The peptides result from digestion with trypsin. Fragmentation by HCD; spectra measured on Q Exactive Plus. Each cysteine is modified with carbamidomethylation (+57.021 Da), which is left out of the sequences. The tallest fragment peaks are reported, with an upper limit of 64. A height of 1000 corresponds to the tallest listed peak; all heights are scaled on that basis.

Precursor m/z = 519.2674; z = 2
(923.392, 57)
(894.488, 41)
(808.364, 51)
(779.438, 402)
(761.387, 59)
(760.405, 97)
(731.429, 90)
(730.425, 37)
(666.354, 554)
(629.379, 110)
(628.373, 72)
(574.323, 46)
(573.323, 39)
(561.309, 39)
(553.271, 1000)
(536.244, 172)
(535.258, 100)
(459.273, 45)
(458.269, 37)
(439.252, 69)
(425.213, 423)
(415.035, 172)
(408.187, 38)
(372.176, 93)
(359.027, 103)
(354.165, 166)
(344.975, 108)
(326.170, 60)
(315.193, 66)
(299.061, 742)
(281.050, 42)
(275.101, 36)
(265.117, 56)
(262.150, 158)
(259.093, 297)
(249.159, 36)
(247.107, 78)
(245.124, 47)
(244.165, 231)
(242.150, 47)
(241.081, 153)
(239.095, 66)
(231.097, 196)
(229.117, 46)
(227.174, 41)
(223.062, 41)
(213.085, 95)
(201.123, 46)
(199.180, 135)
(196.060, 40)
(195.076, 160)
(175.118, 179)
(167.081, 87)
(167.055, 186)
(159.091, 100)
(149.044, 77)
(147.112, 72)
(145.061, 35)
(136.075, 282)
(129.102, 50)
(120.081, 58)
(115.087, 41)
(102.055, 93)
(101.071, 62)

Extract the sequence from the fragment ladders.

In neutral form, the 2+ precursor at m/z 519.2674 has a mass of 1036.520 Da.

y series, C-terminal residue first, counted from water plus a proton (19.018):
y1 175.118: +156.100 = R
y2 262.150: +87.032 = S
y3 425.213: +163.063 = Y
y4 553.271: +128.058 = Q
y5 666.354: +113.083 = L/I
y6 779.438: +113.084 = L/I
What remains between the final y ion and the whole peptide (MH+)? 258.09 = perhaps E + E

b series (read from the N-terminus; start 1.007, a proton):
b2 259.093: +258.086 = perhaps E + E
b3 372.176: +113.083 = L/I

What the steps support is [gap 258.086]LLQYSR; they leave the rest open. L stands for leucine or isoleucine, which have the same mass.

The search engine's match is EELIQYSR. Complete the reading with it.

258.086 Da is EE, whose residues add up to 258.085.
Whole peptide: calculated 1036.519 Da, measured 1036.520.

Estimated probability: 0.99
Ion assignments:
  101.071 immonium Q
  102.055 a1
  136.075 immonium Y
  175.118 y1
  199.180 internal LI-CO
  227.174 internal LI
  231.097 a2
  241.081 b2-H2O
  242.150 internal IQ
  245.124 y2-NH3
  259.093 b2
  262.150 y2
  354.165 b3-H2O
  372.176 b3
  408.187 y3-NH3
  425.213 y3
  535.258 y4-H2O
  536.244 y4-NH3
  553.271 y4
  666.354 y5
  779.438 y6